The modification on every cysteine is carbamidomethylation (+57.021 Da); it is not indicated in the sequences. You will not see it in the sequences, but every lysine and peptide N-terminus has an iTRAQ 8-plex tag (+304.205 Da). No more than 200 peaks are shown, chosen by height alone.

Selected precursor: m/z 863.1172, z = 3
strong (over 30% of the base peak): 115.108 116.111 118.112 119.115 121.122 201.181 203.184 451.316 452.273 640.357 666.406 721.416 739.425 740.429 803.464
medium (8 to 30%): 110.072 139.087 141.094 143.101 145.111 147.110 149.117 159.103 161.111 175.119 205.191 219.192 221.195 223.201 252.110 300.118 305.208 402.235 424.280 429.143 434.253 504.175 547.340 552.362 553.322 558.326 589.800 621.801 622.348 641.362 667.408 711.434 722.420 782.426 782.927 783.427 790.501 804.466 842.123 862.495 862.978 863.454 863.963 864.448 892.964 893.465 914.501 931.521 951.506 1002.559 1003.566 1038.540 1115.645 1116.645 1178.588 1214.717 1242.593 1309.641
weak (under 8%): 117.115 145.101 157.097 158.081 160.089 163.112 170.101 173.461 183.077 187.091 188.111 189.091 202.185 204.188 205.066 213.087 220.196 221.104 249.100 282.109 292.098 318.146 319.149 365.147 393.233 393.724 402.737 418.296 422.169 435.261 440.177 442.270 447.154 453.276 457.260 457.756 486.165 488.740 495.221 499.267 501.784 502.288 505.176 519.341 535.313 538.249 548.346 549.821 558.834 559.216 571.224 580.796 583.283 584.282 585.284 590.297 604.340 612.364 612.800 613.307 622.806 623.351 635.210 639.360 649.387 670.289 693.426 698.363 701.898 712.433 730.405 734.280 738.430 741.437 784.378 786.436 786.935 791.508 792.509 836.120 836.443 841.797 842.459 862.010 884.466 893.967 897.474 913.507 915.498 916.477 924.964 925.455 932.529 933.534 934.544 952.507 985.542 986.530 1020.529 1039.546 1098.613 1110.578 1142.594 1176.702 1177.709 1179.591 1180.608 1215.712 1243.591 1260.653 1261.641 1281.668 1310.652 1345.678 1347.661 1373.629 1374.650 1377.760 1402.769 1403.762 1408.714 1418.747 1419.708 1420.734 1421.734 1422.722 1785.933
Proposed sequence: FTSVPDSM[Oxidation]GMVLAQHNTK, 98%
Bonds covered: 16 of 17; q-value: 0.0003
Peak assignments: 110.07 = Imm-H, 115.11 = reporter ion, 116.11 = reporter ion, 117.12 = reporter ion, 118.11 = reporter ion, 119.12 = reporter ion, 121.12 = reporter ion, 213.09 = internal PD, 252.11 = internal HN, 282.11 = internal PDS-H2O, 300.12 = internal PDS, 393.23 = y4-H2O^2, 393.72 = y4-NH3^2, 402.24 = y4^2, 402.74 = y4^2 13C, 424.28 = a1, 447.15 = internal PDSM[Oxidation], 451.32 = y1, 452.27 = b1, 453.28 = b1 13C, 457.26 = y5-H2O^2, 457.76 = y5-NH3^2, 501.78 = y6^2, 502.29 = y6^2 13C, 504.18 = internal PDSM[Oxidation]G, 505.18 = internal PDSM[Oxidation]G 13C, 535.31 = b2-H2O, 552.36 = y2, 553.32 = b2, 558.33 = y7^2, 612.36 = a3, 622.35 = b3-H2O, 623.35 = b3-H2O 13C, 635.21 = internal PDSM[Oxidation]GM, 640.36 = b3, 641.36 = b3 13C, 649.39 = y3-NH3, 666.41 = y3, 667.41 = y3 13C, 701.90 = y10^2, 711.43 = a4, 712.43 = a4 13C, 721.42 = b4-H2O, 722.42 = b4-H2O 13C, 739.43 = b4, 740.43 = b4 13C, 741.44 = b4 13C2, 786.44 = y4-NH3, 803.46 = y4, 804.47 = y4 13C, 892.96 = y14-CH4SO^2, 893.47 = y14-CH4SO^2 13C, 893.97 = y14-CH4SO^2 13C2, 913.51 = y5-H2O, 914.50 = y5-NH3, 915.50 = y5-NH3 13C, 924.96 = y14^2, 931.52 = y5, 932.53 = y5 13C, 933.53 = y5 13C2, 934.54 = y5 13C3, 951.51 = b6, 952.51 = b6 13C, 985.54 = y6-NH3, 1002.56 = y6, 1003.57 = y6 13C, 1020.53 = b7-H2O, 1038.54 = b7, 1039.55 = b7 13C, 1098.61 = y7-NH3, 1115.65 = y7, 1116.65 = y7 13C, 1178.59 = b9-CH4SO, 1179.59 = b9-CH4SO 13C, 1214.72 = y8, 1215.71 = y8 13C, 1242.59 = b9, 1243.59 = b9 13C, 1309.64 = b10-CH4SO, 1310.65 = b10-CH4SO 13C, 1373.63 = b10, 1402.77 = y10, 1403.76 = y10 13C

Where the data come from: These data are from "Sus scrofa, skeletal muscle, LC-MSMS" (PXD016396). Sample species: Sus scrofa domesticus. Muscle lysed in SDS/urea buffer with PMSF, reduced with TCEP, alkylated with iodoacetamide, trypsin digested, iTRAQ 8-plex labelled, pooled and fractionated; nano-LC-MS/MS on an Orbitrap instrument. Sample details: run type: fraction series; strain: Duroc x Landrace x Large White crossbred; material: longissimus dorsi skeletal muscle; multiplexed diets: control (1.31% lysine), lysine deficiency (0.83% lysine), lysine rescue, pooled reference; fraction: 8. Protease: trypsin. Instrument used: Orbitrap Fusion. Fragmentation used: HCD.